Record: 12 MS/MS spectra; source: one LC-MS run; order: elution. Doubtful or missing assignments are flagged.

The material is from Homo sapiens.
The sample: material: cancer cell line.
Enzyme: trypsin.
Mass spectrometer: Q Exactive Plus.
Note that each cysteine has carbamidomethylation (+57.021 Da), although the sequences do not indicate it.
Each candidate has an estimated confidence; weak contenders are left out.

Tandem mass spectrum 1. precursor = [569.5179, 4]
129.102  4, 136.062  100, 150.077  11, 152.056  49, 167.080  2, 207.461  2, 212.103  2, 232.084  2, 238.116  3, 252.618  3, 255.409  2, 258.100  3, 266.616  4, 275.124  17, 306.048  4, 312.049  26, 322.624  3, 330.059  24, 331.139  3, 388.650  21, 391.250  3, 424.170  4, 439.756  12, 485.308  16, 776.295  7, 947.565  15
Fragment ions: 129.102 -> y1-H2O | 266.616 -> b4^2+ | 275.124 -> b2 | 322.624 -> b5-NH3^2+ | 331.139 -> b5^2+ | 388.650 -> b6^2+ | 391.250 -> y7^2+ | 424.170 -> b7^2+ | 485.308 -> y4 | 776.295 -> b6 | 947.565 -> y9-H3PO4
Assignment: HHQEEDAGPTQPS[Phospho]PAKPQLK
Confidence in the match: strong, 90%
Chemical formula: C94H148N29O35P; Backbone bonds with an ion: 7 of 19; Source protein: INO80 complex subunit B (INO80B, Q9C086); Protein positions: 51-70; Protein's organism: Homo sapiens

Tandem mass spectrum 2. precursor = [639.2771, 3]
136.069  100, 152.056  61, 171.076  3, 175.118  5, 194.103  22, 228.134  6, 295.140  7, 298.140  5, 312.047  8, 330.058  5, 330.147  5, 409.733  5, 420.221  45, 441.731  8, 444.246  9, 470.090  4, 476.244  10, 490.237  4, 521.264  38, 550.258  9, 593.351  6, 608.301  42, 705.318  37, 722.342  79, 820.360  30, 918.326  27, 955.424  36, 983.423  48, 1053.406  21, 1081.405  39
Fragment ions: 171.076 -> a2 | 175.118 -> y1 | 228.134 -> internal IN | 295.140 -> b6-H2O^2+ | 420.221 -> y4 | 521.264 -> y5 | 550.258 -> b5 | 608.301 -> y6 | 705.318 -> y7-NH3 | 722.342 -> y7 | 820.360 -> b9-H3PO4 | 918.326 -> b9 | 983.423 -> b10-H3PO4 | 1053.406 -> a10 | 1081.405 -> b10
Assignment: [Gln->pyro-Glu]-QSLTHGS[Phospho]SGYINSTGSTR
Confidence in the match: weak, 40%
Could also be: [Gln->pyro-Glu]-QS[Phospho]LTHGSSGYINSTGSTR - very weak, 20%; [Gln->pyro-Glu]-QSLT[Phospho]HGSSGYINSTGSTR - very weak, 15%; [Gln->pyro-Glu]-QSLTHGSS[Phospho]GYINSTGSTR - very weak, 15%
Source protein: Collagen alpha-1(XVII) chain (COL17A1, Q9UMD9); Protein positions: 55-72; Protein's organism: Homo sapiens

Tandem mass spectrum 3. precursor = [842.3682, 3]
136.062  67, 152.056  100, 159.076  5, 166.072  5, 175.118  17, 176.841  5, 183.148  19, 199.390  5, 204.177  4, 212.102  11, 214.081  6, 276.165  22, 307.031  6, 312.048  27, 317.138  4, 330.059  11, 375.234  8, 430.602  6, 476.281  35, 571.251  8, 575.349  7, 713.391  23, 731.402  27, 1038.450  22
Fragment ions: 159.076 -> b2 | 175.118 -> y1 | 212.102 -> b3-H2O | 276.165 -> y2 | 375.234 -> y3 | 476.281 -> y4 | 575.349 -> y5 | 731.402 -> y7-H3PO4
Assignment: ASASGS[Phospho]GAQVGGPISSGSSASS[Phospho]VTVTR
Confidence in the match: very weak, 10%
Could also be: ASASGS[Phospho]GAQVGGPISSGSSAS[Phospho]SVTVTR - very weak, 10%; ASASGSGAQVGGPIS[Phospho]SGSSASS[Phospho]VTVTR - very weak, 5%; ASASGSGAQVGGPIS[Phospho]SGSSAS[Phospho]SVTVTR - very weak, 5%

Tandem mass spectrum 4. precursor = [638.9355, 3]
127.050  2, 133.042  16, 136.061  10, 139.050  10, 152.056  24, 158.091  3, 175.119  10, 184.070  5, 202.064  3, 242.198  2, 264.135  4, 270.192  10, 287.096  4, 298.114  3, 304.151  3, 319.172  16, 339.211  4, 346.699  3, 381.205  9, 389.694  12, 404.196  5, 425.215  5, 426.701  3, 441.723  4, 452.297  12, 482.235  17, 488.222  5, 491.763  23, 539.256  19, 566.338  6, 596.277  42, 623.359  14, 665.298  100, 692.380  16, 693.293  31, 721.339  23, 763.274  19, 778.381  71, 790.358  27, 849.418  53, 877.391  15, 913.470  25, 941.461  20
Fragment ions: 133.042 -> C(cam) immonium | 158.091 -> y1-NH3 | 175.119 -> y1 | 242.198 -> a2 | 270.192 -> b2 | 304.151 -> b5^2+ | 319.172 -> y3 | 339.211 -> b3-H3PO4 | 389.694 -> y8-H3PO4^2+ | 425.215 -> y9-H3PO4^2+ | 452.297 -> b4-H3PO4 | 482.235 -> y4 | 539.256 -> y5 | 566.338 -> b6-H3PO4 | 596.277 -> y6 | 623.359 -> b7-H3PO4 | 665.298 -> y7-H3PO4 | 721.339 -> b7 | 763.274 -> y7 | 778.381 -> y8-H3PO4 | 790.358 -> b8-H2O | 849.418 -> y9-H3PO4 | 941.461 -> b10-H3PO4
Assignment: RIS[Phospho]IGGGSCAIS[Phospho]GGYGSR
Confidence in the match: very strong, 99%
Chemical formula: C71H121N25O31P2S; Backbone bonds with an ion: 9 of 17; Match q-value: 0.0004

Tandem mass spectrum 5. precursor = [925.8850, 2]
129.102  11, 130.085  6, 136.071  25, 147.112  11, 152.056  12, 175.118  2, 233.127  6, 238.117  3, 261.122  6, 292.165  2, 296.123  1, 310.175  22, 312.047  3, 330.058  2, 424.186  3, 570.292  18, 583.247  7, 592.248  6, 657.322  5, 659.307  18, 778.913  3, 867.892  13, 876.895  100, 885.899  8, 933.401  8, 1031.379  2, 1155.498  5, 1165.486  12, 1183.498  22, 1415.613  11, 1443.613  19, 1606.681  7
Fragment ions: 129.102 -> y1-H2O | 130.085 -> y1-NH3 | 147.112 -> y1 | 233.127 -> internal PY-CO | 261.122 -> internal PY | 292.165 -> y2-H2O | 296.123 -> b3 | 310.175 -> y2 | 424.186 -> internal PYY | 570.292 -> y4 | 592.248 -> b11-H3PO4^2+ | 657.322 -> y5 | 659.307 -> y10^2+ | 876.895 -> parent-H3PO4^2+ | 933.401 -> b9-H3PO4 | 1031.379 -> b9 | 1183.498 -> b11-H3PO4 | 1443.613 -> b13-H3PO4 | 1606.681 -> b14-H3PO4
Assignment: [Gln->pyro-Glu]-QSPAS[Phospho]PERDYSPYYK
Confidence in the match: strong, 90%
Could also be: [Gln->pyro-Glu]-QS[Phospho]PASPERDYSPYYK - very weak, 5%
Chemical formula: C80H112N19O30P; Backbone bonds with an ion: 7 of 14; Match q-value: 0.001; Source protein: Keratin, type I cytoskeletal 13 (KRT13, P13646); Protein positions: 143-157; Protein's organism: Homo sapiens

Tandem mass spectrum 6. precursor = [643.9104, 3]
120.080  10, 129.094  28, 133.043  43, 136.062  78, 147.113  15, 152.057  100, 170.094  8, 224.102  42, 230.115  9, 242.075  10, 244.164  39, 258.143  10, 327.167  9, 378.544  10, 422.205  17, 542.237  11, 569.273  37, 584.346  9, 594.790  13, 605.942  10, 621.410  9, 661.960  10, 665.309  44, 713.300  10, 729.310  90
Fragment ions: 120.080 -> F immonium | 133.043 -> C(cam) immonium | 147.113 -> y1 | 230.115 -> internal TGA | 258.143 -> y2-NH3 | 422.205 -> y3 | 542.237 -> y9-H3PO4^2+ | 569.273 -> y4 | 665.309 -> y5-CH4SO | 729.310 -> y5
Assignment: GSCNTTGAGS[Phospho]DICFM[Oxidation]QK
Confidence in the match: weak, 55%
Could also be: GS[Phospho]CNTTGAGSDICFM[Oxidation]QK - very weak, 15%; GSCNT[Phospho]TGAGSDICFM[Oxidation]QK - very weak, 10%; GSCNTT[Phospho]GAGSDICFM[Oxidation]QK - very weak, 10%
Source protein: Plakophilin-1 (PKP1, Q13835); Protein positions: 133-149; Protein's organism: Homo sapiens

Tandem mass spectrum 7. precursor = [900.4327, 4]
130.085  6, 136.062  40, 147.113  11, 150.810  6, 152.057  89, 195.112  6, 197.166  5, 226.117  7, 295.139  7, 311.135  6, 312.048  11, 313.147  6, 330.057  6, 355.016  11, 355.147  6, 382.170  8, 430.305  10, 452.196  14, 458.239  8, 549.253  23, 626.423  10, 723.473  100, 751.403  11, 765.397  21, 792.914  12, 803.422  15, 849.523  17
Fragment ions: 130.085 -> y1-NH3 | 147.113 -> y1 | 430.305 -> y4 | 452.196 -> internal PPPC | 626.423 -> y6 | 723.473 -> y7 | 751.403 -> b7 | 849.523 -> y9-H3PO4
Assignment: EDKPPLAPSGGTEGPEQPPPPCPSQTGS[Phospho]PPVGLIK
Confidence in the match: weak, 55%

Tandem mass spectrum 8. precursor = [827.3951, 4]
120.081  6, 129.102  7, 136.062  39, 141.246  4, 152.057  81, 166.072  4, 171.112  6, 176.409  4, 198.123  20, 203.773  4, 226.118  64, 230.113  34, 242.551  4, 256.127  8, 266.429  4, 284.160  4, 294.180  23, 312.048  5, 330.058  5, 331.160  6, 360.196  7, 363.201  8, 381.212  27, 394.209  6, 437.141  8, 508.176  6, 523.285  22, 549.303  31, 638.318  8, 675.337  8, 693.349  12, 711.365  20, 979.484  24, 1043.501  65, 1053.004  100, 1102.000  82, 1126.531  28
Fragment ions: 120.081 -> F immonium | 129.102 -> y1-H2O | 198.123 -> internal PQ-CO | 226.118 -> internal PQ | 230.113 -> b2 | 256.127 -> internal SPA | 284.160 -> internal PVS | 294.180 -> y2 | 331.160 -> b3 | 363.201 -> y3-H2O | 381.212 -> y3 | 394.209 -> internal PAPQ | 523.285 -> y5 | 549.303 -> internal PPVSPA | 638.318 -> y6 | 693.349 -> b7-H2O | 711.365 -> b7 | 1053.004 -> y19-H3PO4^2+ | 1102.000 -> y19^2+ | 1126.531 -> y10
Assignment: TQTPPVSPAPQPTEERLPSS[Phospho]PVYEDAASFK
Confidence in the match: moderate, 65%
Could also be: TQTPPVSPAPQPTEERLPS[Phospho]SPVYEDAASFK - very weak, 15%; TQTPPVSPAPQPT[Phospho]EERLPSSPVYEDAASFK - very weak, 5%
Source protein: Src substrate cortactin (CTTN, Q14247); Protein positions: 399-428; Protein's organism: Homo sapiens

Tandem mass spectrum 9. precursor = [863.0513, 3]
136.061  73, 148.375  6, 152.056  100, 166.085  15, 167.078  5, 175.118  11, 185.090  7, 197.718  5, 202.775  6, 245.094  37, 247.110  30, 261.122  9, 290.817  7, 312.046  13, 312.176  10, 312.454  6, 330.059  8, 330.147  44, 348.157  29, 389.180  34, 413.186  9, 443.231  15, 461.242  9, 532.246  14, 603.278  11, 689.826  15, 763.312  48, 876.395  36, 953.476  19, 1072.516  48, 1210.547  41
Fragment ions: 175.118 -> y1 | 245.094 -> internal PM[Oxidation] | 247.110 -> b2 | 261.122 -> internal PY | 330.147 -> b3-H2O | 348.157 -> b3 | 389.180 -> internal PYQ | 413.186 -> internal PM[Oxidation]PA | 443.231 -> b4-H2O | 461.242 -> b4 | 532.246 -> y5 | 603.278 -> y6 | 763.312 -> y7 | 876.395 -> y8 | 1072.516 -> y10
Assignment: VM[Oxidation]TIPYQPM[Oxidation]PASS[Phospho]PVICAGGQDR
Confidence in the match: moderate, 70%
Could also be: VM[Oxidation]TIPYQPM[Oxidation]PAS[Phospho]SPVICAGGQDR - very weak, 15%; VM[Oxidation]TIPY[Phospho]QPM[Oxidation]PASSPVICAGGQDR - very weak, 5%
Source protein: Poly(rC)-binding protein 1 (PCBP1, Q15365); Protein positions: 178-200; Protein's organism: Homo sapiens

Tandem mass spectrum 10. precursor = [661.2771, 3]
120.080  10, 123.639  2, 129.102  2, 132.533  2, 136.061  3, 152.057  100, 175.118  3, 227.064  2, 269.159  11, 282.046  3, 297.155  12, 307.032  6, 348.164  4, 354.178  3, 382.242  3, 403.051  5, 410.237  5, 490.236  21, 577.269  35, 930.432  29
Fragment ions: 120.080 -> F immonium | 175.118 -> y1 | 282.046 -> b3 | 297.155 -> b4-H3PO4 | 410.237 -> b5-H3PO4 | 490.236 -> y6 | 577.269 -> y7 | 930.432 -> y12-H3PO4
Assignment: GGS[Phospho]LLAGGGGFGGGS[Phospho]LSGGGGSR
Confidence in the match: strong, 90%
Chemical formula: C74H122N26O34P2; Backbone bonds with an ion: 4 of 22; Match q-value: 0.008; Source protein: Keratin, type I cytoskeletal 15 (KRT15, P19012); Protein positions: 20-42; Protein's organism: Homo sapiens

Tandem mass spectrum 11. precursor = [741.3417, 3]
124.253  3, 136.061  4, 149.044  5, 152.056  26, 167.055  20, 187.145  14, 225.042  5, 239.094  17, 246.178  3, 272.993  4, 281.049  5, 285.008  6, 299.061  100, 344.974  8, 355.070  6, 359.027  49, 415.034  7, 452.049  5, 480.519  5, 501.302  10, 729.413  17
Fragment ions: 187.145 -> a2 | 246.178 -> y2 | 501.302 -> y5 | 729.413 -> y7
Assignment: TLQRLS[Phospho]S[Phospho]GFDDIDLPSAVK
Confidence in the match: very weak, 25%
Could also be: T[Phospho]LQRLSS[Phospho]GFDDIDLPSAVK - very weak, 15%; T[Phospho]LQRLS[Phospho]SGFDDIDLPSAVK - very weak, 15%

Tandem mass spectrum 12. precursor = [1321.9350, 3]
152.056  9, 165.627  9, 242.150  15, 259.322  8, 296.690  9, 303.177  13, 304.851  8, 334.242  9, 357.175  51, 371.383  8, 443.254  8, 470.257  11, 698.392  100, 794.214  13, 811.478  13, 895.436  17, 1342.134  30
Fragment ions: 242.150 -> b2 | 303.177 -> y3 | 357.175 -> b3 | 470.257 -> b4 | 698.392 -> y7 | 811.478 -> y8 | 895.436 -> y17^2+
Assignment: LQDISELLATGAGLS[Phospho]ES[Phospho]EAEPDGDHNITELPQAVAGR
Confidence in the match: very weak, 15%
Could also be: LQDISELLAT[Phospho]GAGLSES[Phospho]EAEPDGDHNITELPQAVAGR - very weak, 10%; LQDISELLAT[Phospho]GAGLS[Phospho]ESEAEPDGDHNITELPQAVAGR - very weak, 10%; LQDIS[Phospho]ELLATGAGLSES[Phospho]EAEPDGDHNITELPQAVAGR - very weak, 5%